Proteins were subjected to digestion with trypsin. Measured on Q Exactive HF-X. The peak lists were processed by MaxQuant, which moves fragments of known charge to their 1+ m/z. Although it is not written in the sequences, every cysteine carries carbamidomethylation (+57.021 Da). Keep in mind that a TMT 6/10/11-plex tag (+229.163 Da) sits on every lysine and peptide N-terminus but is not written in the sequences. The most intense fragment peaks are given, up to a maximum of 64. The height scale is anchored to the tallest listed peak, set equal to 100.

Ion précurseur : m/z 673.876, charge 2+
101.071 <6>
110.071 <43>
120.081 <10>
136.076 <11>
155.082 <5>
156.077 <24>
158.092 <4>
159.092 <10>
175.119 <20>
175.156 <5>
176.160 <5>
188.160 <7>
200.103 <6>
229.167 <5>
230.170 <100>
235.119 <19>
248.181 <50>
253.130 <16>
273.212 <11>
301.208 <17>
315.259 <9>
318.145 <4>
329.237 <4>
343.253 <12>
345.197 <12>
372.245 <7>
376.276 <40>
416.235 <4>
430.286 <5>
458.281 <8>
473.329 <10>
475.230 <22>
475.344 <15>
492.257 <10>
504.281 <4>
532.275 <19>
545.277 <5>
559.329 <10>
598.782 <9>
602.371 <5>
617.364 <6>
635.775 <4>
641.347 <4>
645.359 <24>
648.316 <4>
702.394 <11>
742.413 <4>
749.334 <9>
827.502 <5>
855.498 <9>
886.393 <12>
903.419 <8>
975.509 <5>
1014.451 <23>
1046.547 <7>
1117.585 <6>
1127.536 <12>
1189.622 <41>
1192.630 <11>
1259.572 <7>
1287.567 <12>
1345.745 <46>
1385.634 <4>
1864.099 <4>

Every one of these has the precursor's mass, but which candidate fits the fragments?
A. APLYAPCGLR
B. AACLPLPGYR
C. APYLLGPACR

The peptide is AACLPLPGYR (B).

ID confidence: 99%
Fragment matches:
175.119: y1
492.257: y4
702.394: y6
975.509: y8
1046.547: y9
301.208: b1
372.245: b2
532.275: b3
645.359: b4
742.413: b5
855.498: b6
158.092: y1-NH3
475.230: y4-NH3
273.212: a1
504.281: a3
617.364: a4
827.502: a6
318.145: internal PGY
136.076: immonium Y
230.170: cleaved tag